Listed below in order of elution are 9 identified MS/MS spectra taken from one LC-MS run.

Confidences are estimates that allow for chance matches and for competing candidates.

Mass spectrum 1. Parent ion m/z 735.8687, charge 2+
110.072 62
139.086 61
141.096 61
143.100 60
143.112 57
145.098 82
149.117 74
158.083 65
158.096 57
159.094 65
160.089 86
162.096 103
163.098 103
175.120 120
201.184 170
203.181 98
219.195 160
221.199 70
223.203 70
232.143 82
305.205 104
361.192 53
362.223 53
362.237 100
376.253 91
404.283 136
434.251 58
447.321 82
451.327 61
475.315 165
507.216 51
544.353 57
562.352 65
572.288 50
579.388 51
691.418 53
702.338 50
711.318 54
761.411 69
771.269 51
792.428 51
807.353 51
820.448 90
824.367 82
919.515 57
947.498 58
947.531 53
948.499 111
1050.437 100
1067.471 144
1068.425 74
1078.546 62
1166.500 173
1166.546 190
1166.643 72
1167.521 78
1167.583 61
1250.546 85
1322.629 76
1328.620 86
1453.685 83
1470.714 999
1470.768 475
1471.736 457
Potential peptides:
1) (itraq8)-VNENWYEGR (prob. 0.90)
Theoretical neutral mass: 1469.7206 Da
Labelled peaks: {"158.096": "y1-17", "159.094": "W immonium", "175.120": "y1", "232.143": "y2", "361.192": "y3", "404.283": "b1", "507.216": "y4-17", "761.411": "b4", "807.353": "y6-17", "824.367": "y6", "947.498": "b5", "1050.437": "y8-17", "1067.471": "y8"}

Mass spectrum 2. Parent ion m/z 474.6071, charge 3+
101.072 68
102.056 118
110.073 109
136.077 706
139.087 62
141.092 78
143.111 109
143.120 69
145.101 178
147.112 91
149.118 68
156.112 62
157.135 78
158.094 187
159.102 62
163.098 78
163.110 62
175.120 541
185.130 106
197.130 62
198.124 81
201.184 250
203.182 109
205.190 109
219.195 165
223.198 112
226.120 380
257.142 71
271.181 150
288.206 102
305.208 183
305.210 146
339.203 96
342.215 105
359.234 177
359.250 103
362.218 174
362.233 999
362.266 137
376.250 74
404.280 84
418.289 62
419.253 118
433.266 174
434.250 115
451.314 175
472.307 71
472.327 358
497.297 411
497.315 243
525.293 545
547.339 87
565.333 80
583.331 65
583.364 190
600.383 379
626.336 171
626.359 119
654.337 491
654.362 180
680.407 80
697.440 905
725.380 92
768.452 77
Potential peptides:
1) (itraq8)-GYEAPQIALR (prob. 0.99)
Theoretical neutral mass: 1420.7981 Da
Labelled peaks: {"101.072": "Q immonium", "102.056": "E immonium", "136.077": "Y immonium", "157.135": "internal-IA-28", "158.094": "y1-17", "175.120": "y1", "185.130": "internal-IA", "198.124": "internal-PQ-28", "226.120": "internal-PQ", "271.181": "y2-17", "288.206": "y2", "339.203": "internal-PQI", "342.215": "y3-17", "359.234": "y3", "362.233": "b1", "472.327": "y4", "497.297": "a2", "525.293": "b2", "583.364": "y5-17", "600.383": "y5", "626.336": "a3", "654.337": "b3", "680.407": "y6-17", "697.440": "y6", "725.380": "b4"}

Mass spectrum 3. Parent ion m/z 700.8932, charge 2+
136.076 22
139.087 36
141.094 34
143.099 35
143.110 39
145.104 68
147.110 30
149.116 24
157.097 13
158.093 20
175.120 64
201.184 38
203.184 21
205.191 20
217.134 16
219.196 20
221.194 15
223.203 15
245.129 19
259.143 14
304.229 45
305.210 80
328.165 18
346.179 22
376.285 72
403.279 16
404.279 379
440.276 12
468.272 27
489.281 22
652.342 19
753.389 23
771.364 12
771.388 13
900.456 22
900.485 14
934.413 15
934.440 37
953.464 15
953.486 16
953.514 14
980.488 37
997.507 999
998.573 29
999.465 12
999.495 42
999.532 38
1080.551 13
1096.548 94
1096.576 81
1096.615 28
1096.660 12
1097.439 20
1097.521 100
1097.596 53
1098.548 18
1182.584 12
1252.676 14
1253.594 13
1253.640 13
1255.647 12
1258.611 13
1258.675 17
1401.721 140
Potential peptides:
1) (itraq8)-VPFTYGGVTR (prob. 0.99)
Theoretical neutral mass: 1399.7767 Da
Labelled peaks: {"136.076": "Y immonium", "157.097": "internal-GV", "158.093": "y1-17", "175.120": "y1", "217.134": "internal-PF-28", "245.129": "internal-PF", "259.143": "y2-17", "305.210": "tag ion", "376.285": "a1", "404.279": "b1", "489.281": "y5", "652.342": "y6", "753.389": "y7", "900.456": "y8", "980.488": "y9-17", "997.507": "y9"}

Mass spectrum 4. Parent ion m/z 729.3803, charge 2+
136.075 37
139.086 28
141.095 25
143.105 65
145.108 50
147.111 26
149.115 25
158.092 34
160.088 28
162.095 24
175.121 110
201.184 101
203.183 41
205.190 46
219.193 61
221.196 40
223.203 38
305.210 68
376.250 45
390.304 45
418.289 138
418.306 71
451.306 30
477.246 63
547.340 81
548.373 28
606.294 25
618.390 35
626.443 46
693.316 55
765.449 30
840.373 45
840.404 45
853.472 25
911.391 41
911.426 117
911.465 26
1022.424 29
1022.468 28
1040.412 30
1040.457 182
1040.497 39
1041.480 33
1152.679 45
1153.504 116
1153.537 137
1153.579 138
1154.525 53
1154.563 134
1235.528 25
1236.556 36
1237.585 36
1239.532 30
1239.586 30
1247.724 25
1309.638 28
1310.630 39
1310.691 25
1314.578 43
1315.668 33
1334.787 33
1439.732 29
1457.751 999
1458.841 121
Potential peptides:
1) (itraq8)-LEAFSESAGSR (prob. 0.99)
Theoretical neutral mass: 1456.7465 Da
Labelled peaks: {"158.092": "y1-17", "175.121": "y1", "390.304": "a1", "418.289": "b1", "477.246": "y5", "547.340": "b2", "606.294": "y6", "693.316": "y7", "765.449": "b4", "840.373": "y8", "911.426": "y9", "1022.468": "y10-18", "1040.457": "y10", "1457.751": "p"}

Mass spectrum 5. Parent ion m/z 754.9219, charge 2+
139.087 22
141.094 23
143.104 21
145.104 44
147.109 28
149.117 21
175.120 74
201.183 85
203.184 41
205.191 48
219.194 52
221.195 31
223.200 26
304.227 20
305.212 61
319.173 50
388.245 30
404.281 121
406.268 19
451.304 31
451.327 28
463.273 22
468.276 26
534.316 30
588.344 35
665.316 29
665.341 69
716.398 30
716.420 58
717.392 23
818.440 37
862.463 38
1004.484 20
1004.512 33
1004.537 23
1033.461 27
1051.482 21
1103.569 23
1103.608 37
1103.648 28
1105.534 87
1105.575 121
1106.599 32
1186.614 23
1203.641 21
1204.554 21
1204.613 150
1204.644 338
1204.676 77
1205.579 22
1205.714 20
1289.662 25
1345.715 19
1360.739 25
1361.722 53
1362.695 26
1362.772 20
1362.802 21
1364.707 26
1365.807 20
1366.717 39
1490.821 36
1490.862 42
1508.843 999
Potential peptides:
1) (itraq8)-VTWTEAAGTIR (prob. 0.90)
Theoretical neutral mass: 1507.8301 Da
Labelled peaks: {"175.120": "y1", "305.212": "tag ion", "404.281": "b1", "588.344": "y6", "717.392": "y7", "818.440": "y8", "1004.512": "y9", "1105.575": "y10", "1203.641": "b9-18", "1508.843": "p"}

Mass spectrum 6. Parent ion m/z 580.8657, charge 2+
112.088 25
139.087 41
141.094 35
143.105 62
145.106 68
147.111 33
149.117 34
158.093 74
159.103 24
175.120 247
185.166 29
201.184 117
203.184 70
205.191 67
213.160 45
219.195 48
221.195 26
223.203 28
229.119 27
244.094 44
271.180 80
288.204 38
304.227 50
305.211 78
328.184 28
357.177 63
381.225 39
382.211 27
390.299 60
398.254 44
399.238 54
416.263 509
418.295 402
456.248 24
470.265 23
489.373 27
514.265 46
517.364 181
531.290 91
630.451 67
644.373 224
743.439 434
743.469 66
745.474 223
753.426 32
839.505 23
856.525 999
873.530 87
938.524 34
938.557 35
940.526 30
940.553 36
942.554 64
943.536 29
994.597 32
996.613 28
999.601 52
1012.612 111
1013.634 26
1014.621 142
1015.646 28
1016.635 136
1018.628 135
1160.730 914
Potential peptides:
1) (itraq8)-LVLDQLR (prob. 0.99)
Theoretical neutral mass: 1159.7232 Da
Labelled peaks: {"112.088": "R-17 immonium", "158.093": "y1-17", "175.120": "y1", "185.166": "internal-VL-28", "213.160": "internal-VL", "229.119": "internal-LD", "244.094": "internal-DQ", "271.180": "y2-17", "288.204": "y2", "305.211": "tag ion", "328.184": "internal-VLD", "357.177": "internal-LDQ", "390.299": "a1", "398.254": "y3-18", "399.238": "y3-17", "416.263": "y3", "418.295": "b1", "456.248": "internal-VLDQ", "489.373": "a2", "514.265": "y4-17", "517.364": "b2", "531.290": "y4", "630.451": "b3", "644.373": "y5", "743.439": "y6", "745.474": "b4", "856.525": "b5-17", "873.530": "b5", "1160.730": "p"}

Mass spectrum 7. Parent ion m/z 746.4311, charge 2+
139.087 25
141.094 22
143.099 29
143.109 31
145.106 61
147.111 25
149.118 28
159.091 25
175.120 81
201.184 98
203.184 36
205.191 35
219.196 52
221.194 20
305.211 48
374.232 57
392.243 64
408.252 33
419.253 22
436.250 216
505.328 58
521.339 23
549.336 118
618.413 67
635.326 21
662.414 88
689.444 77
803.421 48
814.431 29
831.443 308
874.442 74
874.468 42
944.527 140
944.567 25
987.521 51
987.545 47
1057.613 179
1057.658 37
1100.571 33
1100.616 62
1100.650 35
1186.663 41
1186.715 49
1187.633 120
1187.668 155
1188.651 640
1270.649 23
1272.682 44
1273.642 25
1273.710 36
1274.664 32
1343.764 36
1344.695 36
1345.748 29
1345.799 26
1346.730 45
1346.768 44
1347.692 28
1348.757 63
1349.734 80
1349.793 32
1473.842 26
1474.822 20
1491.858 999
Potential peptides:
1) (itraq8)-SLLAWQNLSR (prob. 0.90)
Theoretical neutral mass: 1490.8512 Da
Labelled peaks: {"159.091": "W immonium", "175.120": "y1", "305.211": "tag ion", "392.243": "b1", "505.328": "b2", "618.413": "b3", "689.444": "b4", "803.421": "y6", "874.442": "y7", "987.545": "y8", "1100.616": "y9", "1491.858": "p"}

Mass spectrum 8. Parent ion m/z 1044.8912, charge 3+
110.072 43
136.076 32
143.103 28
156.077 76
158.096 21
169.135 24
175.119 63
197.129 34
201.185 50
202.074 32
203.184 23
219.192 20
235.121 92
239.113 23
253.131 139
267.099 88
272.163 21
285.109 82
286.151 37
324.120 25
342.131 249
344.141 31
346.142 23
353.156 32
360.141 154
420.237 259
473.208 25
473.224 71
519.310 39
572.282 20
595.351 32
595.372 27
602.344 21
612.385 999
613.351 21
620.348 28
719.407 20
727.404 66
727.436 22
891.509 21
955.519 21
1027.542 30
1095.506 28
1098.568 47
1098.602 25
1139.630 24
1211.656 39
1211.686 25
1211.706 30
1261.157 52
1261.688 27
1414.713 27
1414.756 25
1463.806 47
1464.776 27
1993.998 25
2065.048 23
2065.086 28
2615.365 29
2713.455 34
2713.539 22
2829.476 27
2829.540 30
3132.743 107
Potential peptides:
1) (itraq8)-DVTVTAYRPLGGSSEGVALLDDPVIQR (prob. 0.90)
Theoretical neutral mass: 3131.6769 Da
Labelled peaks: {"136.076": "Y immonium", "169.135": "internal-PV-28", "175.119": "y1", "197.129": "internal-PV", "286.151": "y2-17", "420.237": "b1", "519.310": "b2", "595.351": "y5-17", "602.344": "b3-18", "612.385": "y5", "620.348": "b3", "727.404": "y6", "891.509": "b6", "955.519": "y8", "1139.630": "y10", "1261.157": "b22^2+", "2065.086": "b18", "2713.455": "y26"}

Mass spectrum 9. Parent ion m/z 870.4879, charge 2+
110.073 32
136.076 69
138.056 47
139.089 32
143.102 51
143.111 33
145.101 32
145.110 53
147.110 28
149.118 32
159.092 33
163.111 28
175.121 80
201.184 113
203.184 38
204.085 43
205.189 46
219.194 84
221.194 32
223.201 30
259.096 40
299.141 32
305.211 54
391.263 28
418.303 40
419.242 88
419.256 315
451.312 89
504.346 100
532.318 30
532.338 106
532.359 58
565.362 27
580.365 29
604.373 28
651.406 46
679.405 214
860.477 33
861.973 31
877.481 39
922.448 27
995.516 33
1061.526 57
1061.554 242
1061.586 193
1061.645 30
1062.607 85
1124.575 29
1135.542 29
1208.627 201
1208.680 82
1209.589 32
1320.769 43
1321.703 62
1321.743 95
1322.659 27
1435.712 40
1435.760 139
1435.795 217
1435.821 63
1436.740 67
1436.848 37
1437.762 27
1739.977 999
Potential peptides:
1) (itraq8)-NIFPSNLVSAAFR (prob. 0.90)
Theoretical neutral mass: 1738.9673 Da
Labelled peaks: {"175.121": "y1", "305.211": "tag ion", "391.263": "a1", "419.256": "b1", "504.346": "a2", "532.338": "b2", "651.406": "a3", "679.405": "b3", "860.477": "y8-17", "861.973": "p-17^2+", "877.481": "y8", "1061.586": "y10", "1208.627": "y11", "1321.743": "y12", "1739.977": "p"}

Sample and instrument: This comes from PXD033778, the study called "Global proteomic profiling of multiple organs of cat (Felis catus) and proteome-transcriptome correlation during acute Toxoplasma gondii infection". The origin of the sample is Felis catus. Recorded for this sample: time: 7 days post-infection. enzyme=trypsin. Which instrument? TripleTOF 5600.